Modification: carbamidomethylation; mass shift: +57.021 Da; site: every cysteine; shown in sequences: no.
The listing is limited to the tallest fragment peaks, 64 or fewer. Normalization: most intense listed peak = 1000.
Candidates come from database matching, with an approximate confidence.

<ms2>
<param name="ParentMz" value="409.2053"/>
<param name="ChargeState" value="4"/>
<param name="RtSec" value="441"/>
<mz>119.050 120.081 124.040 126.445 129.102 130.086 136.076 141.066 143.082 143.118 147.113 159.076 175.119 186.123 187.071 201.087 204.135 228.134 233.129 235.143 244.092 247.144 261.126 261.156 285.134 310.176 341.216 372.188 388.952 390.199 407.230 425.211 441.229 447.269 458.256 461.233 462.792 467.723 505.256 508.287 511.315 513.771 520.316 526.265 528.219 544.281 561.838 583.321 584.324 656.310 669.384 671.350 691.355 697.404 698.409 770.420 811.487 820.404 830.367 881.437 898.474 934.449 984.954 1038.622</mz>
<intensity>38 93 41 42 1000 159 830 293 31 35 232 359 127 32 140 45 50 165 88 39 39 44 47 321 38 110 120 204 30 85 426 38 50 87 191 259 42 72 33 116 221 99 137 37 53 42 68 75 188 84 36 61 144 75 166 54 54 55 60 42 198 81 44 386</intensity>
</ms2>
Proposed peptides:
1. KLEHYVQQM[+15.9949]AEGGK, probability 99%
Mods: oxidation on M9 | Chemical formula: C70H112N20O23S | Theoretical neutral mass: 1632.7930 Da | Mass error: -0.5 ppm | Cleavages seen: 10 of 13 | Observed mass: 1632.792 Da | Residues whose order the peaks leave open: K1-H4
Ions assigned: 129.102 is y1-H2O, 130.086 is y1-NH3, 136.076 is imm. Y, 147.113 is y1, 186.123 is y2-H2O, 204.135 is y2, 244.092 is internal EGG, 261.156 is y3, 372.188 is y4-H2O, 390.199 is y4, 441.229 is b7-NH3^2, 461.233 is y5, 505.256 is b8-NH3^2, 508.287 is b4, 513.771 is b8^2, 671.350 is b5, 770.420 is b6, 898.474 is b7

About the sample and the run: The sample was obtained from Sordaria macrospora. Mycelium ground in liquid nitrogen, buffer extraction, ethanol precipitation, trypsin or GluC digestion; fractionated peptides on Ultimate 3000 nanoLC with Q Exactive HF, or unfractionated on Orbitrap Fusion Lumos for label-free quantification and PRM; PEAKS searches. Experimental condition: strain: R19027 (wild type); genotype: wild type; genome: PRJNA391581; material: mycelium; time: 7 days; medium: BMM liquid medium; method: trypsin digestion, pH 8. Cleaved with trypsin.